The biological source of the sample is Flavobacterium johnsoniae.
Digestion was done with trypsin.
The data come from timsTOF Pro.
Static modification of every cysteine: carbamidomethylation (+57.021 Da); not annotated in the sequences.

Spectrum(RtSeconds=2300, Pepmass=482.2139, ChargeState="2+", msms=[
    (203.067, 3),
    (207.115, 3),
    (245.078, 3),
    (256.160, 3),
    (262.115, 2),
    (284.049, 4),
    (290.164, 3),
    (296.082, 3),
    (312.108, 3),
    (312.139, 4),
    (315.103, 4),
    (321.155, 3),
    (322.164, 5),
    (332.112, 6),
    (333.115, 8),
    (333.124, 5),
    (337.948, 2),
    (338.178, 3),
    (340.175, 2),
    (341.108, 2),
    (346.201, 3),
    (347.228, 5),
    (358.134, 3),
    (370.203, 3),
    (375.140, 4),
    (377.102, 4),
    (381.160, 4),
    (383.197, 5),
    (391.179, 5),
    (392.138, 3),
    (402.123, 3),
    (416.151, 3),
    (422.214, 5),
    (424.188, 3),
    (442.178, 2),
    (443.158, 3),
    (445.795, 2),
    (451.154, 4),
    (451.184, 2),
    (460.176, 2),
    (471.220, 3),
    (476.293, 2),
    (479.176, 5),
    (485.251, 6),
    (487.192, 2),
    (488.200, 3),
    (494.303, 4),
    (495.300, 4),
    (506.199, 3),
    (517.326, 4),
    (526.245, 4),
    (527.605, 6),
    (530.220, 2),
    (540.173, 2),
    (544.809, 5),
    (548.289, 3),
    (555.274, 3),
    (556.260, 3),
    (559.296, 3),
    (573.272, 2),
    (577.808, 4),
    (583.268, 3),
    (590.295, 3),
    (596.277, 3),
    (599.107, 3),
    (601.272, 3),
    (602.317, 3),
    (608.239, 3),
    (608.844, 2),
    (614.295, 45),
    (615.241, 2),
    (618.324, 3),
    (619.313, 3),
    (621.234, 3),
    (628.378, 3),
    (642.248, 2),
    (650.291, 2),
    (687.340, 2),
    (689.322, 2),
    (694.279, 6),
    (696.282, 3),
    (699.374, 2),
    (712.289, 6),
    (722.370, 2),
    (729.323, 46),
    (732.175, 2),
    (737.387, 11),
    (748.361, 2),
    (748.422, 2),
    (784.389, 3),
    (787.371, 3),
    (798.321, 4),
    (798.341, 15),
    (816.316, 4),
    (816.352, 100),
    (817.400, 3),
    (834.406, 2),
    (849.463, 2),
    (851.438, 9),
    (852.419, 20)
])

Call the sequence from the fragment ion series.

For precursor m/z 482.2139 and charge 2+: neutral mass 962.413 Da.

y series, C-terminal residue first, counted from water plus a proton (19.018):
y2 338.178: +319.160 = a gap (could be R + Y, in either order)
y3 485.251: +147.073 = F
y4 614.295: +129.044 = E
y5 729.323: +115.028 = D
y6 816.352: +87.029 = S
Gap from the last y ion to MH+: 147.07 = F

Result: FSDEF[gap 319.160], incomplete where a mass is shown.

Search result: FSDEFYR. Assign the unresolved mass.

- YR: calculated 319.164, observed 319.160
Whole peptide: calculated 962.413 Da, measured 962.413.

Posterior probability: 99%
Annotation:
mz,ion
338.18,y2 +YR
485.25,y3 +F
614.30,y4 +E
729.32,y5 +D
816.35,y6 +S
479.18,b4
321.16,y2-NH3
596.28,y4-H2O
712.29,y5-NH3
798.34,y6-H2O
608.24,b5-H2O
207.12,a2
451.18,a4
203.07,internal SD
245.08,internal DE